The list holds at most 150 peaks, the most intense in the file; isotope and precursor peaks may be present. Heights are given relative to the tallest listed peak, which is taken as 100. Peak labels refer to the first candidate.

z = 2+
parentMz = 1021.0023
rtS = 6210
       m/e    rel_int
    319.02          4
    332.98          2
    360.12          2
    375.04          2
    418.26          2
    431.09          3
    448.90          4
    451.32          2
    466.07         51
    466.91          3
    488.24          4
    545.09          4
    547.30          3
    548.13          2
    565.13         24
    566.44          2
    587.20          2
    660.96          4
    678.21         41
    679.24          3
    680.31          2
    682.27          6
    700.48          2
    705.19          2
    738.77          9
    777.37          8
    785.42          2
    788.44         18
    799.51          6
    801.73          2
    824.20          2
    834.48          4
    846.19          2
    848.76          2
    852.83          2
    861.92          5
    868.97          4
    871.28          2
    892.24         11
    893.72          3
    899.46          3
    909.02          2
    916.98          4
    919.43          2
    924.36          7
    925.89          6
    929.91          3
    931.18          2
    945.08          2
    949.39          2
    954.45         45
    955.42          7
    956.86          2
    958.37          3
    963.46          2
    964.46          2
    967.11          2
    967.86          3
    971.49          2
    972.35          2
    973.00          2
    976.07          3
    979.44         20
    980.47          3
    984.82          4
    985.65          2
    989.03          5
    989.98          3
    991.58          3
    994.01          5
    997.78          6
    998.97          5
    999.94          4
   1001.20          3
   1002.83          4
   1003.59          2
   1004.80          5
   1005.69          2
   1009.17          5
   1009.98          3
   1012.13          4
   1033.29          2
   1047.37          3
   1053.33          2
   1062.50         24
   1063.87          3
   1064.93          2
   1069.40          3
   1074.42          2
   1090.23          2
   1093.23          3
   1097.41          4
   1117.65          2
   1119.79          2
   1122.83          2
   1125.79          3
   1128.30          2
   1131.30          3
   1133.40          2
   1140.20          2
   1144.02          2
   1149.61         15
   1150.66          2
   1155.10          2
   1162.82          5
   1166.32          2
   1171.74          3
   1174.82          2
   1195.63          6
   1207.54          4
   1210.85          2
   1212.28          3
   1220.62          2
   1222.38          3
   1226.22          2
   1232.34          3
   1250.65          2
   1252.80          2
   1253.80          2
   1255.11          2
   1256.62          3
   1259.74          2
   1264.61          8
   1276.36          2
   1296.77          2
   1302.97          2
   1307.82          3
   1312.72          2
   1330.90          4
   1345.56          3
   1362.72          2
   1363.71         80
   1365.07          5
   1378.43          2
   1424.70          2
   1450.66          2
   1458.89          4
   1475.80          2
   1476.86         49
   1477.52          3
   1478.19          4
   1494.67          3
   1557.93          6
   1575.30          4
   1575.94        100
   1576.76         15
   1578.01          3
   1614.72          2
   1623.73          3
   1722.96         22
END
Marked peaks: 319.02 -> y3, 466.07 -> y4, 466.91 -> y4+i, 565.13 -> y5, 678.21 -> y6, 679.24 -> y6+i, 777.37 -> y7, 834.48 -> b5, 892.24 -> y8, 949.39 -> b6, 979.44 -> y9, 980.47 -> y9+i, 1062.50 -> b7, 1074.42 -> y10-H2O, 1149.61 -> b8, 1150.66 -> b8+i, 1207.54 -> y11, 1264.61 -> b9, 1363.71 -> b10, 1458.89 -> b11-H2O, 1476.86 -> b11, 1494.67 -> y14, 1557.93 -> b12-H2O, 1575.94 -> b12, 1576.76 -> b12+i, 1623.73 -> y15, 1722.96 -> b13
Proposed sequence: (tmtpro)-LEGTEDLSDVLVM(ox)QGD
How sure: near certain, 99%
Modified residues: a TMTpro tag on the N-terminus and oxidation on M13
Formula: C79[13C]7H142N18[15N]2O34S
Calculated monoisotopic mass: 2039.9894 Da
Intensity explained: 55%
Bonds covered: 11 of 15
Neutral mass: 2039.990 Da
Order taken from the database: G3-E5, Q14-D16

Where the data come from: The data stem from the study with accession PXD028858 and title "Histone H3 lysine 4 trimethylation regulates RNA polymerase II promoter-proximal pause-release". Sample origin: Mus musculus. Experimental condition: strain: E14 embryonic stem cells, DPY30-mAID; material: cells; extract: immunoprecipitate; mixed conditions: vehicle (DMSO) 0 h and auxin 8 h; anti-RNA polymerase II and IgG control pull-downs. The digestion used trypsin. Which instrument and fragmentation? Orbitrap Fusion Lumos and CID. Low-resolution MS/MS; allow 0.5 m/z on fragment masses.